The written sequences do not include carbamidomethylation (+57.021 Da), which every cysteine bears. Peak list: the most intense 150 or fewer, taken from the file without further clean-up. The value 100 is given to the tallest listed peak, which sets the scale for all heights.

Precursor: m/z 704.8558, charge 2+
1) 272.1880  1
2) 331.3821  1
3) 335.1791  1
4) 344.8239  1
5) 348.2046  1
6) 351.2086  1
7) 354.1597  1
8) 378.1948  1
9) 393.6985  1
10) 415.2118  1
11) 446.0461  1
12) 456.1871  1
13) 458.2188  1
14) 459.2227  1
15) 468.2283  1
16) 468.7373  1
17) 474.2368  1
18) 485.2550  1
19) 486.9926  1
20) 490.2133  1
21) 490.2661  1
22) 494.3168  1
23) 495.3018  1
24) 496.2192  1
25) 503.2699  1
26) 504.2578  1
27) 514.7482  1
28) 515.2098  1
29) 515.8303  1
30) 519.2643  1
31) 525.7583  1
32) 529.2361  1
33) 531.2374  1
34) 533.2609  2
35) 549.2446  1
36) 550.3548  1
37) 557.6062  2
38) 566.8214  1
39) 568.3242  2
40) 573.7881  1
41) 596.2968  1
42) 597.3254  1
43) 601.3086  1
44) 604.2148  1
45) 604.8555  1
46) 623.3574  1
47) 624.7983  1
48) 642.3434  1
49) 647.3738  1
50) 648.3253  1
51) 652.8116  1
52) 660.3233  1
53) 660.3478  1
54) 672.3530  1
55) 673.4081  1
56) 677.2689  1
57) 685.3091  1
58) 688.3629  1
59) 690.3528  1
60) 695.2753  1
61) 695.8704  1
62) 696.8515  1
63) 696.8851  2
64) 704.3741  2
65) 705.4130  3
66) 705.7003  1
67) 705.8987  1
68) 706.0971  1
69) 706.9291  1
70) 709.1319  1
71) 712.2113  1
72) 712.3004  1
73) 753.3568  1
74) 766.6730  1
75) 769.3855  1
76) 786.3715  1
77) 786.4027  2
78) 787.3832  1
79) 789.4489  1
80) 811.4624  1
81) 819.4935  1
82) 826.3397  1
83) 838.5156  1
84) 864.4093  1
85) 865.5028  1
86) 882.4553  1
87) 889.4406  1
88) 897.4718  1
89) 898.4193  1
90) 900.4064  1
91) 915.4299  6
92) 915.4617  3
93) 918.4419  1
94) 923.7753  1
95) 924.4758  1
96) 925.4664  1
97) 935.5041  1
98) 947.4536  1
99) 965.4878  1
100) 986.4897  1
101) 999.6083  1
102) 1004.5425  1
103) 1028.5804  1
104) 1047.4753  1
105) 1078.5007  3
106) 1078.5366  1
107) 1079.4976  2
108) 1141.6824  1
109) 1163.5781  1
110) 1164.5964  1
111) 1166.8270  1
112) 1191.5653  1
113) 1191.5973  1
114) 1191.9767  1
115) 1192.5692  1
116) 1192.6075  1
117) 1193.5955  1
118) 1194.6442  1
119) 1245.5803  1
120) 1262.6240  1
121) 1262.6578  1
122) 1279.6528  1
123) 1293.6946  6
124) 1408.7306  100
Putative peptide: DVNRDSVEYLAK
Confidence: fairly high
Also possible: none close
Modified residues: none; Molecular formula: C60H97N17O22; Calculated mass: 1407.6994 Da; Error: -1.7 ppm; Matched intensity: 12%; Cleavages seen: 7 of 11; Neutral mass: 1407.697 Da; Order taken from the database: V2-R4, D5-V7
Fragment annotation: 393.6985 = b7++, 458.2188 = b8++, 468.2283 = b4-NH3, 485.2550 = b4, 531.2374 = b9-NH3++, 596.2968 = b10++, 786.3715 = b7, 915.4299 = b8, 924.4758 = y8, 1078.5007 = b9, 1079.4976 = b9 M+1, 1191.5653 = b10, 1192.5692 = b10 M+1, 1245.5803 = b11-NH3, 1262.6240 = b11, 1293.6946 = y11

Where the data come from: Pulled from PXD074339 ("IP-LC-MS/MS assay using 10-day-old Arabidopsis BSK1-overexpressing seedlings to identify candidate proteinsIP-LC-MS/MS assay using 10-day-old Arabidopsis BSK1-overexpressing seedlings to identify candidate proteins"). This one is from Arabidopsis thaliana. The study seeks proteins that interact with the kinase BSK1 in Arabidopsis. Experimental condition: material: seedlings; time: 10 days; extract: anti-GFP immunoprecipitation. The protease here was trypsin. Fragmentation: CID; instrument: timsTOF Pro.